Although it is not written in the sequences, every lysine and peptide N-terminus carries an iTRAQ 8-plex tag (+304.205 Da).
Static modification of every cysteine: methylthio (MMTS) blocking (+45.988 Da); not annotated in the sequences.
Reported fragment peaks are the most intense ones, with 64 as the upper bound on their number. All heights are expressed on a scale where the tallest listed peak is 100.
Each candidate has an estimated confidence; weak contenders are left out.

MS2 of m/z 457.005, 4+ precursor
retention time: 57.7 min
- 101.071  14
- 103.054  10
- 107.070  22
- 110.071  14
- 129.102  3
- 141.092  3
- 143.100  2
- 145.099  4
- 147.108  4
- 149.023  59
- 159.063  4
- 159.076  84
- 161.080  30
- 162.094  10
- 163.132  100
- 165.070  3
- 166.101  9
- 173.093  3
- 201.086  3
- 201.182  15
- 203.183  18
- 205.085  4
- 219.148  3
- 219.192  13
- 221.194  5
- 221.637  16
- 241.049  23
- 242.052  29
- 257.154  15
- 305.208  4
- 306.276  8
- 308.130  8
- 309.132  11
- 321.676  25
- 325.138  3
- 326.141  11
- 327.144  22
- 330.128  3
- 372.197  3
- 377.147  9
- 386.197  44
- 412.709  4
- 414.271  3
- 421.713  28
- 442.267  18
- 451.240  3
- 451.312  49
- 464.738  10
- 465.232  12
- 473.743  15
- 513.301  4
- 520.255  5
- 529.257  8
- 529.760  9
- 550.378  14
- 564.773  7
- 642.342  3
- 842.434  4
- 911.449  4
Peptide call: HAEEASQAFVK
P(correct): 99%
Theoretical neutral mass: 1823.9991 Da
Intensity explained: 34%
Bonds covered: 10 of 10
Matched peaks: imm. Q at 101.071, imm. H at 110.071, b1^2+ at 221.637, b2^2+ at 257.154, intact tag at 305.208, b3^2+ at 321.676, b4^2+ at 386.197, b5-H2O^2+ at 412.709, a1 at 414.271, b5^2+ at 421.713, b1 at 442.267, y1 at 451.312, b6^2+ at 465.232, b2 at 513.301, b7-H2O^2+ at 520.255, b7^2+ at 529.257, b7^2+ 13C at 529.760, y2 at 550.378, b8^2+ at 564.773, b3 at 642.342, b6-H2O at 911.449

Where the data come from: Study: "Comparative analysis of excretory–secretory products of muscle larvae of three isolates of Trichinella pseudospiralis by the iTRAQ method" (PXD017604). Sample: Trichinella pseudospiralis. Conditions of this sample: material: excretory-secretory products of muscle larvae; time: muscle larva stage; isolates mixed: USA, Australia, Russia (2 channels each). Cleaved with trypsin. Instrument = Q Exactive.